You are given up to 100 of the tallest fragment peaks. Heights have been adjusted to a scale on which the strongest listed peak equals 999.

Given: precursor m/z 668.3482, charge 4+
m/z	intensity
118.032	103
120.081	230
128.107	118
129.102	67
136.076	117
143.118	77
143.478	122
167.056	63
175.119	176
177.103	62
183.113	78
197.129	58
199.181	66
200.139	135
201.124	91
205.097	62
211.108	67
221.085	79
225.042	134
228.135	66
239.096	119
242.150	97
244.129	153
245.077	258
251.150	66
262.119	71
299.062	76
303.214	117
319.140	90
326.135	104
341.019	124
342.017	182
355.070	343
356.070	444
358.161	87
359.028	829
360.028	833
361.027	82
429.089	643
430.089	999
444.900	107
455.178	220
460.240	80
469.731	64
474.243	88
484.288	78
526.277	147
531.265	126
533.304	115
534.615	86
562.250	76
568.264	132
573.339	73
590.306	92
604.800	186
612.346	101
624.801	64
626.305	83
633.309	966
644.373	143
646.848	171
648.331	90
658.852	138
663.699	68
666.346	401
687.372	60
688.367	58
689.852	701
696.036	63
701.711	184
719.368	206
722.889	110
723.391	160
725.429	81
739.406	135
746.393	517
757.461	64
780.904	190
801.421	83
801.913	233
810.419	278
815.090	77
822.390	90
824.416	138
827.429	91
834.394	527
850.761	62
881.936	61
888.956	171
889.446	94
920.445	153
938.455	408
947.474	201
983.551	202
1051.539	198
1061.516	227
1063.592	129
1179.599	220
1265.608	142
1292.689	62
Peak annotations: {"y1 +R": 175.12, "y2 +K": 303.21, "y4 +TE": 533.30, "y5 +D": 648.33, "y6 +A": 719.37, "y7 +D": 834.39, "y8 +I": 947.47, "y8++": 474.24, "y9 +N": 1061.52, "y9++": 531.27, "y10++ +F": 604.80, "y11 +G": 1265.61, "y11++": 633.31, "y12++ +L": 689.85, "y12+++": 460.24, "y13++ +L": 746.39, "y14++ +Q": 810.42, "y17+++ +KQL": 663.70, "y18+++ +N": 701.71, "y19+++ +I": 739.41, "b4": 455.18, "b5 +I": 568.26, "b8 +NKQ": 938.46, "b8++": 469.73, "b9 +L": 1051.54, "b9++": 526.28, "b10 +Q": 1179.60, "b10++": 590.31, "b11 +L": 1292.69, "b11++": 646.85, "y11-NH3++": 624.80, "y14-H2O++": 801.42, "y14-NH3++": 801.91, "b2-H2O": 211.11, "b3-H2O": 326.14, "b8-H2O": 920.45, "b13-H2O++": 722.89, "b13-NH3++": 723.39, "a2": 201.12, "int(GF-CO)": 177.10, "int(IN-CO)": 200.14, "int(GF)": 205.10, "int(IN)": 228.14, "int(QL)": 242.15, "int(FN)": 262.12, "int(GFN)": 319.14, "int(INKQ)": 484.29, "imm. F": 120.08}
Candidate: EVDE[-18.0106]INKQLQLLGFNIDADTEKR [less likely] or EVD[-18.0106]EINKQLQLLGFNIDADTEKR [less likely] or E[-18.0106]VDEINKQLQLLGFNIDADTEKR [less likely]

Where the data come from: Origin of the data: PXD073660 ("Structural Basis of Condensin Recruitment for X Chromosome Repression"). Sample: Caenorhabditis elegans. Conditions of this sample: treatment: BS3 cross-linking; dose: 0.5 mM BS3; extract: in-gel trypsin digest of cross-linked bands. The digest was prepared with trypsin. MS instrument: Orbitrap Ascend.